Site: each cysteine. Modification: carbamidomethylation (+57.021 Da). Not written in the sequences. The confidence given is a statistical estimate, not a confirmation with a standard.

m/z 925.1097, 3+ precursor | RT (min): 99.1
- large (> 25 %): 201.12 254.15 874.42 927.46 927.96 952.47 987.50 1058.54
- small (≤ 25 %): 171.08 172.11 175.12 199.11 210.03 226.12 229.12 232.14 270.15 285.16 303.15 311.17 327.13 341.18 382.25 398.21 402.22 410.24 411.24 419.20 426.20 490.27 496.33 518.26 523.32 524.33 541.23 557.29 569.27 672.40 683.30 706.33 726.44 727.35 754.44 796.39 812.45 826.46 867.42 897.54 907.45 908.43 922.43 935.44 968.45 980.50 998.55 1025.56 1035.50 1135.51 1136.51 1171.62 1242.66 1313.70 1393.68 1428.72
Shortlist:
1) N(deam)ISDGFDGIPDNVDAALALPAHSYSGR, 90%
PTMs: deamidation on N1; Formula: C120H181N33O43; Calculated mass: 2772.2991 Da; Error: +2.9 ppm; Observed mass: 2772.307 Da
Explained peaks: y1 (175.12) | a2 (201.12) | b2 (229.12) | y2 (232.14) | int. PDN (327.13) | int. PDNV (426.20) | int. PDNVD (541.23) | y5 (569.27) | y6 (706.33) | y8 (874.42) | y18 2+ (927.46) | y18 2+ iso1 (927.96) | y9 (987.50) | y10 (1058.54) | y11 (1171.62) | y12 (1242.66) | y13 (1313.70) | y14 (1428.72)

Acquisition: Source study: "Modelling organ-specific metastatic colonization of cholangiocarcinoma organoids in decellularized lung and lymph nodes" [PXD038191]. The sample was taken from Homo sapiens. Sample conditions: material: decellularized lung tissue. Cleavage enzyme: trypsin. Instrument and fragmentation method: Orbitrap Fusion Lumos, HCD.